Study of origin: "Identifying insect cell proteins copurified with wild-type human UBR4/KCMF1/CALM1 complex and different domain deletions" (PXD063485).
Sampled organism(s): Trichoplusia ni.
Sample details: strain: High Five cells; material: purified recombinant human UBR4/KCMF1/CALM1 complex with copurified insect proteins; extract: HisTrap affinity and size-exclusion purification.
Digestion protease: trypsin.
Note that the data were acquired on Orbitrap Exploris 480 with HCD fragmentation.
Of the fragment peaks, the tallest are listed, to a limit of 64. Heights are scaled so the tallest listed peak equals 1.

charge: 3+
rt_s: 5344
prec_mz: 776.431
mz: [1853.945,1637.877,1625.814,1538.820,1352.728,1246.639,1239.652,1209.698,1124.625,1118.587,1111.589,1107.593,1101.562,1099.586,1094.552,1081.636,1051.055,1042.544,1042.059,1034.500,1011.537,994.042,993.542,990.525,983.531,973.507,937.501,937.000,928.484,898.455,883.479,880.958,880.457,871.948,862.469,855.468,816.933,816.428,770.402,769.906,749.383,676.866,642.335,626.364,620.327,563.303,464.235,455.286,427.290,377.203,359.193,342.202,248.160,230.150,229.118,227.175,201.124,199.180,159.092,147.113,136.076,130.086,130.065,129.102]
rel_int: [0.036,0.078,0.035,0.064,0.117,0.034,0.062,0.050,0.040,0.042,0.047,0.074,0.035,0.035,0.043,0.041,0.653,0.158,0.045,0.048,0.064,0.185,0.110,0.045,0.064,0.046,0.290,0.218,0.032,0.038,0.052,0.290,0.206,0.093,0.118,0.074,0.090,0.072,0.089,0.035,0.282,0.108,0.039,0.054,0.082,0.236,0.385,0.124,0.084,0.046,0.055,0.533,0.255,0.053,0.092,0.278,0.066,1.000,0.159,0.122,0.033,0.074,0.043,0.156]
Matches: {"LIDLIQRTQQQQLWVSETK": "high, 99%"}
Modified residues: none
Chemical formula: C103H171N29O32
Share of listed intensity explained: 83%
Backbone bonds with an ion: 16 of 18
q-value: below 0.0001
Protein: Tight junction protein ZO-1-like isoform X1 (LOC113499368, A0A7E5W4N3)
Residues: 833-851
Measured neutral mass: 2326.271 Da
Order not shown by the fragments: R7-Q9
What each peak is: 147.113 y1; 248.160 y2; 377.203 y3; 464.235 y4; 563.303 y5; 749.383 y6; 862.469 y7; 990.525 y8; 1118.587 y9; 1246.639 y10; 816.428 y13++; 880.457 y14++; 937.000 y15++; 993.542 y16++; 1051.055 y17++; 1107.593 y18++; 227.175 b2; 342.202 b3; 455.286 b4; 1081.636 b9; 1209.698 b10; 129.102 y1-H2O; 130.086 y1-NH3; 230.150 y2-H2O; 359.193 y3-H2O; 973.507 y8-NH3; 1101.562 y9-NH3; 871.948 y14-NH3++; 928.484 y15-NH3++; 1042.059 y17-H2O++; 1042.544 y17-NH3++; 199.180 a2; 427.290 a4; 201.124 ID-CO internal; 229.118 ID internal; 159.092 imm. W; 816.933 y13++ iso1; 880.958 y14++ iso1; 937.501 y15++ iso1; 994.042 y16++ iso1